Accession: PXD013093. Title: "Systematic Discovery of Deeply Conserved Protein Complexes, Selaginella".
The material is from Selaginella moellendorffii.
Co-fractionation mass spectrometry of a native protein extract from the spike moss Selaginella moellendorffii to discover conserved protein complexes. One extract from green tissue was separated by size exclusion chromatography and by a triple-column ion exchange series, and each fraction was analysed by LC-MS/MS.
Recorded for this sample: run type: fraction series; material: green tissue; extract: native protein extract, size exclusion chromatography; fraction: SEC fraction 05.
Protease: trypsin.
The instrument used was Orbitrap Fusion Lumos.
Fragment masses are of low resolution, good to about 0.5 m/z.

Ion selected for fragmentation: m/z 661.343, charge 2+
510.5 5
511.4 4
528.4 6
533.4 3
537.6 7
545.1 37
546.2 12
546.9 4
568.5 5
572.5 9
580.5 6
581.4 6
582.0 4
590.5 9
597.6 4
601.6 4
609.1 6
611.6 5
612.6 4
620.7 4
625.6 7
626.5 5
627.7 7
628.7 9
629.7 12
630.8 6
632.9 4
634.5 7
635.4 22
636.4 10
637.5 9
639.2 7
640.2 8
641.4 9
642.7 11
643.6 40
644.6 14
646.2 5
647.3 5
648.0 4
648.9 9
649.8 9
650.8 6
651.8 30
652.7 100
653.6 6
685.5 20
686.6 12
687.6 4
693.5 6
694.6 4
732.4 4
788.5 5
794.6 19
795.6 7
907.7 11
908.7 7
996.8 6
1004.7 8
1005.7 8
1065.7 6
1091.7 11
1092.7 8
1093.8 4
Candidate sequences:
- AANGTLTIM[+15.9949]AAGSK, confident
Theoretical neutral mass: 1320.6708 Da | Matched intensity: 31% | Bonds covered: 6 of 13 | Order taken from the database: G4-T5, M9-K14
Labelled peaks:
m/z 652.7: p-H2O^2
m/z 794.6: y8
m/z 629.7: b7
m/z 907.7: y9
m/z 590.5: y12^2
m/z 795.6: y8 M+1
m/z 908.7: y9 M+1
m/z 1065.7: y11
m/z 630.8: b7 M+1
m/z 528.4: b6
m/z 580.5: y6
m/z 693.5: y7
m/z 510.5: b6-H2O
m/z 611.6: b7-H2O